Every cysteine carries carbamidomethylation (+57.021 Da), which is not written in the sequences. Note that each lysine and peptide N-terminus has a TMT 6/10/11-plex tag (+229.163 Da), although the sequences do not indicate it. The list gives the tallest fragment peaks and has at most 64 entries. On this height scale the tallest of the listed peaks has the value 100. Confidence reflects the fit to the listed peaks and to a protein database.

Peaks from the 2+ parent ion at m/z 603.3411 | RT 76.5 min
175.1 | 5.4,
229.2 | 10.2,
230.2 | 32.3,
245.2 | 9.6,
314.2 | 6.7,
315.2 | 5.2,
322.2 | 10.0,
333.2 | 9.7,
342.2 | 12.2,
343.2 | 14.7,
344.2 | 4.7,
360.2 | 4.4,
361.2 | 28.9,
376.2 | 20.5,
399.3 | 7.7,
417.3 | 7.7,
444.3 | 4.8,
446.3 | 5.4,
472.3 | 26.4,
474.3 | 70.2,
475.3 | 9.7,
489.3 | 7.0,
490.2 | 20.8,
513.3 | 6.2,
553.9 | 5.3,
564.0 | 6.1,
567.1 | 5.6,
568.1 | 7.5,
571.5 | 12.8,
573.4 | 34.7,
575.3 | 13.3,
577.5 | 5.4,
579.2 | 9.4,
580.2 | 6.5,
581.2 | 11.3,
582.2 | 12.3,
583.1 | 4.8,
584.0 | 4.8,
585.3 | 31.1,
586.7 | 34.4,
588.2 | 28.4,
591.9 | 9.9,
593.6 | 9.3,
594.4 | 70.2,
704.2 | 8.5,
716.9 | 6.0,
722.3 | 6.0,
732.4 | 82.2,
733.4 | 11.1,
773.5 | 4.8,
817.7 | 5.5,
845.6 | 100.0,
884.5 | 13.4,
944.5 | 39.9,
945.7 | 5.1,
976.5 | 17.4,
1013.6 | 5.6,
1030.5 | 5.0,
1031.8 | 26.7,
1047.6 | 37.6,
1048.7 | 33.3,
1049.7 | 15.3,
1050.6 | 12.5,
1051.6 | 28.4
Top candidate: MLEELVSR
Conf.: probable, 95%
Error: -1.0 ppm
Explained intensity: 45%
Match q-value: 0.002
Source protein: TBC1 domain family member 22A (TBC1D22A, Q8WUA7)
Location: 391-398
Species: Homo sapiens
Neutral mass: 1204.668 Da
Labelled peaks:
y1 175.1
y2-NH3 245.2
a1 333.2
y3-H2O 343.2
b1 or y3 361.2
a2 446.3
y4 or b2 474.3
a3 575.3
b3-H2O 585.3
prec-H2O 2+ 594.4
y6 732.4
y6 isotope 733.4
y7 845.6
b6 944.5
b6 isotope 945.7
b7-H2O 1013.6

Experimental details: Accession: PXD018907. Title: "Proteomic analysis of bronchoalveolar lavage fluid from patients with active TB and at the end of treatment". Source species: Homo sapiens. Experimental condition: material: bronchoalveolar lavage fluid supernatant; mixed groups: active TB pretreatment and end of treatment in one TMT set; extract: albumin and IgG depleted, C18 StageTip fractionated peptides; fraction: fraction 3. Digestion of the proteins employed trypsin. How were the spectra acquired? On Orbitrap Fusion Lumos, using CID. Fragment m/z values are accurate only to about 0.5.